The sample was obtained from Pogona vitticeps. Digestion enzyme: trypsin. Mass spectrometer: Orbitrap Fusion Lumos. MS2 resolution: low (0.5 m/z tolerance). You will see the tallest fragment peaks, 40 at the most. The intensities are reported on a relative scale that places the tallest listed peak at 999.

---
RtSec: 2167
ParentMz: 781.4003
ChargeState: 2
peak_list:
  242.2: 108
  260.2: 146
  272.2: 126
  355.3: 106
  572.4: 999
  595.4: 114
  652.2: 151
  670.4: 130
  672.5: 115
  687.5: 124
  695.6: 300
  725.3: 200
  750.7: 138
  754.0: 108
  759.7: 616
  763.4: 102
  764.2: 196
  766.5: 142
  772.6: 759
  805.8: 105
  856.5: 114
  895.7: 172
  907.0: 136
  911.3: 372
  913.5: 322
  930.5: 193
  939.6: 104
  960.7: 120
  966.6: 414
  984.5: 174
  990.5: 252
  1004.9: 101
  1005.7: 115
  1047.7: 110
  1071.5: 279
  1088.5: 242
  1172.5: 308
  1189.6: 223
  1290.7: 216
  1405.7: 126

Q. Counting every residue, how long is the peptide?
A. 16 amino acid residues.

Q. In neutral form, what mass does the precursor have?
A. The expression (m/z − 1.00728) × 2 evaluates to 1560.786 Da.

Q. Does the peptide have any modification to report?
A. No.

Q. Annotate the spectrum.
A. {"272.2": "y2 +PR", "572.4": "y5 +GSR", "687.5": "y6 +D", "930.5": "y9 +GSV", "1088.5": "y11 +SA", "1189.6": "y12 +T", "595.4": "y12(2+)", "652.2": "y13(2+) +L", "695.6": "y14(2+) +S", "260.2": "b3 +TAS", "990.5": "b11", "1290.7": "b14 +GSR", "670.4": "y6-NH3", "856.5": "y8-NH3", "913.5": "y9-NH3", "984.5": "y10-NH3", "1071.5": "y11-NH3", "242.2": "b3-H2O", "355.3": "b4-H2O", "772.6": "precursor-H2O(2+)"}

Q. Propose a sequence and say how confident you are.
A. TASLTSAGSVDGSRPR
Confidence in the match: 0.99
Also possible: none found

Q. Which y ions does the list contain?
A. y2, y5, y6, y9, y11, y12, y13 and y14.

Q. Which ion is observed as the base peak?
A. m/z 572.4 corresponds to y5, i.e. the last 5 residues (GSRPR), charge 1+.

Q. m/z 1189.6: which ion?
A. What appears at m/z 1189.6 is y12, namely the last 12 residues (TSAGSVDGSRPR), charge 1+.

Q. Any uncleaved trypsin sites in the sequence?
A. It has none.